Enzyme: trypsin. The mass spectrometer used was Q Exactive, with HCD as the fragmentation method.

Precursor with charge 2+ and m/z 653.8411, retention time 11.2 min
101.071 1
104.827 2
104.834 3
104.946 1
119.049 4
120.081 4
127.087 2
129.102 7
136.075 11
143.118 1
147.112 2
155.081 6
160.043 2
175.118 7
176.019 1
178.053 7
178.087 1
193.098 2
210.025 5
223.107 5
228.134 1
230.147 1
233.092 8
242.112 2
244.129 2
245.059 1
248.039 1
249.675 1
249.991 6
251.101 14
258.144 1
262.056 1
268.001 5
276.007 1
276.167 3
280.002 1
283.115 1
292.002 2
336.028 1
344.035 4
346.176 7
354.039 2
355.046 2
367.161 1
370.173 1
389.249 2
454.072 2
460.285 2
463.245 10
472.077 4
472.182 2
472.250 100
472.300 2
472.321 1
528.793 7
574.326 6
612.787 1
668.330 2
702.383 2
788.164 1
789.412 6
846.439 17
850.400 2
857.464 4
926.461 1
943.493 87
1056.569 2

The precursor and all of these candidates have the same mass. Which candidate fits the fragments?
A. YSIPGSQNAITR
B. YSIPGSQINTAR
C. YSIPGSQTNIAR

It's A: YSIPGSQNAITR. How many b and y ions does each candidate match? 13 for A, 10 for B and 10 for C.

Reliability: 99%
Fragment ions:
  175.118 y1
  276.167 y2
  389.249 y3
  460.285 y4
  574.326 y5
  702.383 y6
  789.412 y7
  846.439 y8
  943.493 y9
  472.250 y9^2+
  1056.569 y10
  528.793 y10^2+
  251.101 b2
  926.461 y9-17
  463.245 y9-18^2+
  233.092 b2-18
  346.176 b3-18
  223.107 a2
  127.087 internal PG-28
  155.081 internal PG
  242.112 internal PGS
  370.173 internal PGSQ
  101.071 imm Q
  136.075 imm Y